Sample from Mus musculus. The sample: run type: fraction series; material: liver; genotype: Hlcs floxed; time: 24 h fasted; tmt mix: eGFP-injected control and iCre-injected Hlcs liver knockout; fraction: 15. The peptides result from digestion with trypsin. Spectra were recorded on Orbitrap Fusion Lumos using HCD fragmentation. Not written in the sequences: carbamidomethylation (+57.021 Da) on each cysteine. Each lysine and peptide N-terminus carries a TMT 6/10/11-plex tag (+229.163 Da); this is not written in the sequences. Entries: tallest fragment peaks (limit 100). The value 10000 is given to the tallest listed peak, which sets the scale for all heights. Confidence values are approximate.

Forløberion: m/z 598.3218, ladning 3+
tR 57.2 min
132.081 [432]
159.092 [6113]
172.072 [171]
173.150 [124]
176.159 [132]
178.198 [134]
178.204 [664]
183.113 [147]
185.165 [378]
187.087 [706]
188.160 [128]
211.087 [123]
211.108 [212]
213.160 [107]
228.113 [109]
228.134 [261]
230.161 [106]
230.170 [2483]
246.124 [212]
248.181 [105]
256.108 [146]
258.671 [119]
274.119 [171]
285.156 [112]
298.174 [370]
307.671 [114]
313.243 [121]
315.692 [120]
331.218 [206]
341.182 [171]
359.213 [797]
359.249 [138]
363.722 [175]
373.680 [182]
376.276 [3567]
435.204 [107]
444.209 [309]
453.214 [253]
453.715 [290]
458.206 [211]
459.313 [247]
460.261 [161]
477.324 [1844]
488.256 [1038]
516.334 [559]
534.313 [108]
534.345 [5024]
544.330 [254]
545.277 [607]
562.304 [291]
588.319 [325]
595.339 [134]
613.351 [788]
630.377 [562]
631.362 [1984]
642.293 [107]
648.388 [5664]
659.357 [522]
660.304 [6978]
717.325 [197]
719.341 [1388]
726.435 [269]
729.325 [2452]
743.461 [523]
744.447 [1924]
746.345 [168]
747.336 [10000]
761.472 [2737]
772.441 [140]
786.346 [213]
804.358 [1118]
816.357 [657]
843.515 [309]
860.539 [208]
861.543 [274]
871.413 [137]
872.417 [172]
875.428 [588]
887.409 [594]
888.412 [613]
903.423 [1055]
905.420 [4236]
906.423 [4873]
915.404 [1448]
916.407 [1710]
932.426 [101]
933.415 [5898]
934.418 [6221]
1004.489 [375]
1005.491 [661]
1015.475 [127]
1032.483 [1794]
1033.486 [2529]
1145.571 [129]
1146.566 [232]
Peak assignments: {"y1": 376.276, "y2": 477.324, "y3": 534.345, "y4": 648.388, "y5": 761.472, "y6": 860.539, "b1": 359.213, "b2": 488.256, "b3": 545.277, "b4": 660.304, "b5": 747.336, "b6": 933.415, "b7": 1032.483, "b8": 1145.571, "y1-NH3": 359.249, "y2-H2O": 459.313, "y2-H2O²⁺": 230.161, "y3-H2O": 516.334, "y3-H2O²⁺": 258.671, "y4-H2O": 630.377, "y4-NH3": 631.362, "y4-H2O²⁺": 315.692, "y5-H2O": 743.461, "y5-NH3": 744.447, "y6-NH3": 843.515, "b4-H2O": 642.293, "b5-H2O": 729.325, "b6-H2O": 915.404, "a1": 331.218, "a2": 460.261, "a5": 719.341, "a6": 905.420, "a7": 1004.489, "int(NG)": 172.072, "int(VL-CO)": 185.165, "int(VL)": 213.160, "int(LN)": 228.134, "int(SW-CO)": 246.124, "int(SW-H2O)": 256.108, "int(SW)": 274.119, "int(LNG)": 285.156, "Imm-W": 159.092, "cleaved tag": 230.170, "a6 isotope": 906.423, "b6 isotope": 934.418}
Best candidate: EEGDSWVLNGTK (0.99)
Formula: C73[13C]8H127N17[15N]2O26; Calculated monoisotopic mass: 1791.9409 Da; Explained intensity: 81%; Bond coverage: 11 of 11; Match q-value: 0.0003; Source protein: Short-chain specific acyl-CoA dehydrogenase, mitochondrial (Acads, Q07417); Order not fixed by the main ion series: none